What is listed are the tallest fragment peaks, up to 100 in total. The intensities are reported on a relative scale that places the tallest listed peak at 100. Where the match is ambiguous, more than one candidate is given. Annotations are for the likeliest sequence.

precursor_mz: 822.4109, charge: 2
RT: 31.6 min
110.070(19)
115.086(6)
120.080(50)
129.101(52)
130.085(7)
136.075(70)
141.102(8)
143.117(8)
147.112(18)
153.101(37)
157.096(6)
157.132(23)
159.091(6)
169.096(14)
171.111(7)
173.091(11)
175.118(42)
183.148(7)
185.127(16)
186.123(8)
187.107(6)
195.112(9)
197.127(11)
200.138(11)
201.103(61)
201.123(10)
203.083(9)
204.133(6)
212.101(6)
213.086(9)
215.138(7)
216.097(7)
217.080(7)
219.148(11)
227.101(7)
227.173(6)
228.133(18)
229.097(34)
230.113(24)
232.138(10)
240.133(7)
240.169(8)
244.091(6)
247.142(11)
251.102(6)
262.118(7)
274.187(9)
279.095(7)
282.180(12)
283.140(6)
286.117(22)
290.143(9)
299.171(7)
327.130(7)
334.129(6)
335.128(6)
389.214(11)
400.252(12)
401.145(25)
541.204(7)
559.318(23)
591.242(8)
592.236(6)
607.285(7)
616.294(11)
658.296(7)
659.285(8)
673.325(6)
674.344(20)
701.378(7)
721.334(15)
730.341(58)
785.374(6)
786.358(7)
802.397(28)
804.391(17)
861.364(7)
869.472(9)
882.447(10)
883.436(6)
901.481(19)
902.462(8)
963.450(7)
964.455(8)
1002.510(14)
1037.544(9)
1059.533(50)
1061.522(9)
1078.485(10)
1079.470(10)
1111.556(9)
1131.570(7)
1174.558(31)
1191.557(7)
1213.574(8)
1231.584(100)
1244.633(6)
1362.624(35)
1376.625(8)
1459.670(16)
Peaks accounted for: 157.132 -> a2; 175.118 -> y1; 185.127 -> b2; 282.180 -> b3; 290.143 -> y2; 389.214 -> y3; 401.145 -> int PMGN(+0.98); 559.318 -> y5; 607.285 -> y12-H2O^2; 616.294 -> y12^2; 674.344 -> y6; 721.334 -> y14-H2O^2; 730.341 -> y14^2; 785.374 -> y7-NH3; 802.397 -> y7; 901.481 -> y8; 1002.510 -> y9; 1059.533 -> y10; 1174.558 -> y11; 1213.574 -> y12-H2O; 1231.584 -> y12; 1362.624 -> y13; 1459.670 -> y14
Proposed peptides: {"ALPMGN(+0.98)GTVQDAVVDR": "very strong"}
Molecular formula: C68H114N20O25S
Calculated mass: 1642.7985 Da
Mass error: +5.3 ppm
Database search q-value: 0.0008
Measured neutral mass: 1642.807 Da

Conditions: Conditions of this sample: organism: human gut metagenome; material: feces (ex vivo cultured gut microbiota). The protein sample was treated with trypsin for digestion. Instrument and fragmentation method: Orbitrap Exploris 480, HCD.